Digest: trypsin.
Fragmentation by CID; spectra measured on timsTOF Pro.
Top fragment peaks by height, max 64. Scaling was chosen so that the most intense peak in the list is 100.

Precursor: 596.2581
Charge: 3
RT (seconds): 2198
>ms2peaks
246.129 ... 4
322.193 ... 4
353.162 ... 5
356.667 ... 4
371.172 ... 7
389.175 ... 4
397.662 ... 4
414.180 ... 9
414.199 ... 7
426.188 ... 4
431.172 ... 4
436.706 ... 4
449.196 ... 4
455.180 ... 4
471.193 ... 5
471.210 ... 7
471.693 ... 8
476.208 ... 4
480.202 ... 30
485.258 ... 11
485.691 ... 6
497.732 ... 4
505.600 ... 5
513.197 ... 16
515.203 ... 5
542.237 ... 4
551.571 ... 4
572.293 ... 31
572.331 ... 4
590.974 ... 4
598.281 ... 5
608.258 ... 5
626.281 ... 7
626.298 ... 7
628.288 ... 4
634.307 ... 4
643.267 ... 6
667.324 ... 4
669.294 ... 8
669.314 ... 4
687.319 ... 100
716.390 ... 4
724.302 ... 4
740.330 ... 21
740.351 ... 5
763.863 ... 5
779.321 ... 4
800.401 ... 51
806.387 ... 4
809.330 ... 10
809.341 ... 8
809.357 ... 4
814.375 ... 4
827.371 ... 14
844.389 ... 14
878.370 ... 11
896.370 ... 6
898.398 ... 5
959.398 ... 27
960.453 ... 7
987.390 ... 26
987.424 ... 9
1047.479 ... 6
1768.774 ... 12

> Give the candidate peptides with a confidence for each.
C(+57.02)TNHINSC(+57.02)IDSYFR (confidence 0.99)

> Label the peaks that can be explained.
322.193 = y(2) +FR; 485.258 = y(3) +Y; 572.293 = y(4) +S; 687.319 = y(5) +D; 800.401 = y(6) +I; 1047.479 = y(8) +SC(+57.02); 513.197 = b(4); 626.281 = b(5) +I; 740.330 = b(6) +N; 414.180 = b(7)(2+) +S; 987.390 = b(8) +C(+57.02); 608.258 = b(10)(2+) +ID; 669.314 = y(5)-H2O; 809.341 = b(7)-H2O; 485.691 = b(8)-NH3(2+); 542.237 = b(9)-NH3(2+); 643.267 = b(11)-NH3(2+); 724.302 = b(12)-H2O(2+); 959.398 = a(8); 353.162 = int TNH

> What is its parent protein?
Acetyl-coenzyme A carboxylase carboxyl transferase subunit beta, chloroplastic (accD, P56765), residues 150 to 163.

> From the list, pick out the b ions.
b4, b5, b6, b7, b8 and b10.

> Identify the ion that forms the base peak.
Identity of m/z 687.319: y(5) - the last 5 residues (DSYFR), charge 1+.